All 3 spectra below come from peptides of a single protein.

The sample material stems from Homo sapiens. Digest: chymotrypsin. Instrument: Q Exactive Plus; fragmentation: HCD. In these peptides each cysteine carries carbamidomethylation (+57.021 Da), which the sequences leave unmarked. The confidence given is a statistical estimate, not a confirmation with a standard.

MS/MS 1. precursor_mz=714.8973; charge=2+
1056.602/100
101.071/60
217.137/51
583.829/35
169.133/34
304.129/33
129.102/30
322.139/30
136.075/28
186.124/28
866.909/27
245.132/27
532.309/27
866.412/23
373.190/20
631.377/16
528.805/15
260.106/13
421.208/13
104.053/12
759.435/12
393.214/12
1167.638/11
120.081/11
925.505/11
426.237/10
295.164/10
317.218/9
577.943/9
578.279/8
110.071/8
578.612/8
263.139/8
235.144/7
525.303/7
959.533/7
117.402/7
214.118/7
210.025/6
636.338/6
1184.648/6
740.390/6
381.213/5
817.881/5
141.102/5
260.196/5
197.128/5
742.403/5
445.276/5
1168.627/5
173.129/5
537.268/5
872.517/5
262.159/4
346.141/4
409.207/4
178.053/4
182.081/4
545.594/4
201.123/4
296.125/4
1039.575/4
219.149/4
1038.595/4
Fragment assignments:
ion	m/z
y2	260.20
y3	317.22
y4	445.28
y5	532.31
y6	631.38
y7	759.44
y8	872.52
y10	1056.60
y10^2+	528.81
b2	245.13
b3	373.19
y7-NH3	742.40
y10-H2O	1038.60
y10-NH3	1039.58
y11-NH3	1167.64
y11-H2O^2+	583.83
a2	217.14
internal-SL-CO	173.13
internal-GK	186.12
internal-SL	201.12
internal-MQ	260.11
internal-QPSL	426.24
internal-PSLQV	525.30
imm(Q)	101.07
imm(M)	104.05
Candidates:
1) LMQPSLQVSQGKL: very strong

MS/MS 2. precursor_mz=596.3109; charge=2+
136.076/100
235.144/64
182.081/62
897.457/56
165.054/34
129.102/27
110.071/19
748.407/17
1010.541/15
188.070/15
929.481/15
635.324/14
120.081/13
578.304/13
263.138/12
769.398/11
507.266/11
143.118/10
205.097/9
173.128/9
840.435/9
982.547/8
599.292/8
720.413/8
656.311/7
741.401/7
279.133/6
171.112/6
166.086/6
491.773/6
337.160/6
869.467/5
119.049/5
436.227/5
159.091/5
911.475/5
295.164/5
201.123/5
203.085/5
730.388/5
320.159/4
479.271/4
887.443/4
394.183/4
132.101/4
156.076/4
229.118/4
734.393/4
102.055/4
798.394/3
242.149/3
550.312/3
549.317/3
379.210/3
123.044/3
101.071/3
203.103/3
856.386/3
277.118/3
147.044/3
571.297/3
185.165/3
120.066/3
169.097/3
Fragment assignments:
ion	m/z
y1	182.08
y2	295.16
y7	730.39
y10	929.48
b2	263.14
b3	320.16
b6	599.29
b7	656.31
b8	769.40
b9	840.44
b10	897.46
b11	1010.54
a2	235.14
a6	571.30
a8	741.40
a10	869.47
a11	982.55
internal-GL-CO	143.12
internal-GL	171.11
internal-GLA	242.15
internal-GAAH	337.16
internal-AHGL	379.21
imm(H)	110.07
imm(Y)	136.08
Candidates:
1) YVGAAHGLAGIY: very strong

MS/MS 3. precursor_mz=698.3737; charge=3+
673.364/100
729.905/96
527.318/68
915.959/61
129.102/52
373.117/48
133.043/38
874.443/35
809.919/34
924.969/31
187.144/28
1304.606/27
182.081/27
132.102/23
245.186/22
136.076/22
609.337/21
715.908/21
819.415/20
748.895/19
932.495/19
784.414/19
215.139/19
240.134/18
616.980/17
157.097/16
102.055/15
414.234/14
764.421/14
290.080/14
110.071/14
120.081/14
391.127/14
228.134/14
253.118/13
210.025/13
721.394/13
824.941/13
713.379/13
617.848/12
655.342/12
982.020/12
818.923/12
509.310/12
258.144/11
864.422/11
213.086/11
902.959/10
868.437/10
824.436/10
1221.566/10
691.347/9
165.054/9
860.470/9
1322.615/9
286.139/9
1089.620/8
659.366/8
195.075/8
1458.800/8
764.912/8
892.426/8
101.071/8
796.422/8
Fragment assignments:
ion	m/z
y1	132.10
y2	245.19
b2	157.10
b3	286.14
b4	414.23
b5	527.32
b11^2+	609.34
b12^2+	673.36
b13	1458.80
b13^2+	729.91
b14^2+	809.92
b15^2+	874.44
b16^2+	924.97
b5-H2O	509.31
b13-NH3^2+	721.39
b16-H2O^2+	915.96
a2	129.10
a3	258.14
internal-TI-CO	187.14
internal-TI	215.14
internal-CE	290.08
internal-CET-H2O	373.12
internal-CET	391.13
internal-PQSHIQ	691.35
imm(Q)	101.07
imm(E)	102.06
imm(H)	110.07
imm(C(cam))	133.04
Candidates:
1) GVEKIPQSHIQQICETIL: very strong

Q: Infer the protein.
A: Glutathione S-transferase LANCL1 (LANCL1, O43813).

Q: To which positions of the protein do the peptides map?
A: GVEKIPQSHIQQICETIL (170-187), YVGAAHGLAGIY (214-225), LMQPSLQVSQGKL (228-240).

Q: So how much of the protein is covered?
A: They cover 43 of 399 residues (11%).